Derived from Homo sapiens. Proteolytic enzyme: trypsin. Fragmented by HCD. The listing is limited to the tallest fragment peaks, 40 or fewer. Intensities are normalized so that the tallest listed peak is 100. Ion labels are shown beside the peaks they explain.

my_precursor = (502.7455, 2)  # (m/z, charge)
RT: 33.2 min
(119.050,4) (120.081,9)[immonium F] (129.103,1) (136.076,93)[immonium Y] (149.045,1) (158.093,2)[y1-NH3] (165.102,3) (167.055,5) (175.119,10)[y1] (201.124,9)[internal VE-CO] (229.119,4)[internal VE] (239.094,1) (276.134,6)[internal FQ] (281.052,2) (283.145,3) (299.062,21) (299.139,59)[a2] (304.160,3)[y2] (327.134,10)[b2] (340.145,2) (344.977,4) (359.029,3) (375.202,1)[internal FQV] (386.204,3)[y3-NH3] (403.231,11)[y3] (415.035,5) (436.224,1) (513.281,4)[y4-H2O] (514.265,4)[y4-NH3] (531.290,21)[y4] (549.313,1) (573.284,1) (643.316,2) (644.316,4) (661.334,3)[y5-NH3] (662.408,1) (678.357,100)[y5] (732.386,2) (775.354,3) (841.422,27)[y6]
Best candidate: YYFQVER
How sure: 99%
Not ruled out: none found
Mods: none
Theoretical neutral mass: 1003.4763 Da
Precursor error: +0.1 ppm
Intensity explained: 84%
Cleavages seen: 6 of 6
Source protein: Sialic acid-binding Ig-like lectin 12 (SIGLEC12, Q96PQ1)
Position in protein: 246-252
Order taken from the database: none